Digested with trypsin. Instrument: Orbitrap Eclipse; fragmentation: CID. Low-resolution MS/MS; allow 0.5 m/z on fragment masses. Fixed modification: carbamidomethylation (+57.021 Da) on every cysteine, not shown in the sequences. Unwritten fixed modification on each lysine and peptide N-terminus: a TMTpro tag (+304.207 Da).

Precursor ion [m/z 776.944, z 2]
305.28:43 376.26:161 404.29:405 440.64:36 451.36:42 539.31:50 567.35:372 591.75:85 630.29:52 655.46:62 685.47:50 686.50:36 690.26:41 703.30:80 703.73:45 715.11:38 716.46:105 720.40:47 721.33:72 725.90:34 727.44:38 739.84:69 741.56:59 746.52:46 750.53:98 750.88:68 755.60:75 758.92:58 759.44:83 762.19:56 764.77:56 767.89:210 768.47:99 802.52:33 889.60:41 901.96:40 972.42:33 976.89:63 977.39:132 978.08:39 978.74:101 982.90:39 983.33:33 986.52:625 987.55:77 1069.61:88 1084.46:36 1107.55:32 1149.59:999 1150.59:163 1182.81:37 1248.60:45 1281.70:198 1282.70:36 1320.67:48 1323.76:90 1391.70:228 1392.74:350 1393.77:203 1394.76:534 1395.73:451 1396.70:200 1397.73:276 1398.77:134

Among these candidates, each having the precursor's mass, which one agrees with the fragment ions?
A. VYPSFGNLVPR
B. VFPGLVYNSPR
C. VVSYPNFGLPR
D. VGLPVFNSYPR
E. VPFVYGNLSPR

Candidate A: VYPSFGNLVPR. The b and y ion matches total 10 for A, 3 for B, 4 for C, 3 for D and 3 for E.

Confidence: 0.99
Assignments: 376.26 -> a1 | 404.29 -> b1 | 539.31 -> a2 | 567.35 -> b2 | 655.46 -> y6 | 767.89 -> p-H2O²⁺ | 802.52 -> y7 | 889.60 -> y8 | 986.52 -> y9 | 987.55 -> y9 iso1 | 1069.61 -> b7 | 1149.59 -> y10 | 1150.59 -> y10 iso1 | 1281.70 -> b9 | 1282.70 -> b9 iso1